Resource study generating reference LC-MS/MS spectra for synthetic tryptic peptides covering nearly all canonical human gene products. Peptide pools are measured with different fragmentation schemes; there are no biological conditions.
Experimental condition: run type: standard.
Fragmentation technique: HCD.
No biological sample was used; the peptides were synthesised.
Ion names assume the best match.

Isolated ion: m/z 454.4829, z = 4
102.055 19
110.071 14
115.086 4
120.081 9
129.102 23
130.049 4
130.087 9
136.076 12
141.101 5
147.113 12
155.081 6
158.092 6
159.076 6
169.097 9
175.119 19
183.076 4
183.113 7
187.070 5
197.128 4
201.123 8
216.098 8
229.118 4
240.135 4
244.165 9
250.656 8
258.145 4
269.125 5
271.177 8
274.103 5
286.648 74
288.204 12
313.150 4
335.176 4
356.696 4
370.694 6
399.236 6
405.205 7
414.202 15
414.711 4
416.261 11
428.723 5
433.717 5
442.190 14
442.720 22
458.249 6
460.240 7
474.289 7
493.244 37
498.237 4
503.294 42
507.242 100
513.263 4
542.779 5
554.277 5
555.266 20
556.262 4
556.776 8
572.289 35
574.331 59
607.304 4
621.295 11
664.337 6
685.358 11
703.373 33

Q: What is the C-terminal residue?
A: It is arginine (R).

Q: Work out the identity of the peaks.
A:
175.119  y1+
288.204  y2+
416.261  y3+
503.294  y4+
574.331  y5+
703.373  y6+
572.289  b5+
286.648  b5++
335.176  b6++
370.694  b7++
442.720  b9++
507.242  b10++
556.776  b11++
621.295  b12++
158.092  y1-NH3+
271.177  y2-NH3+
399.236  y3-NH3+
685.358  y6-H2O+
554.277  b5-H2O+
555.266  b5-NH3+
405.205  b8-H2O++
433.717  b9-H2O++
498.237  b10-H2O++
141.101  int. PA-CO
159.076  int. AS
169.097  int. PA
187.070  int. GE
201.123  int. EV-CO
216.098  int. SQ
229.118  int. EV
274.103  int. SGE
313.150  int. PASG
442.190  int. PASGE
102.055  imm(E)

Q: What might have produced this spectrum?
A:
- RRGSDPASGEVEASQLR	99%

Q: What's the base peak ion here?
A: m/z 507.242 is assigned as b10++, that is, the first 10 residues (RRGSDPASGE), charge 2+.

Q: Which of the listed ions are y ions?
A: y1, y2, y3, y4, y5 and y6.

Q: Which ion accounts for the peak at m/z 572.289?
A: The ion at m/z 572.289 is b5+, corresponding to the first 5 residues (RRGSD), charge 1+.

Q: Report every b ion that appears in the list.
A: b5, b6, b7, b9, b10, b11 and b12.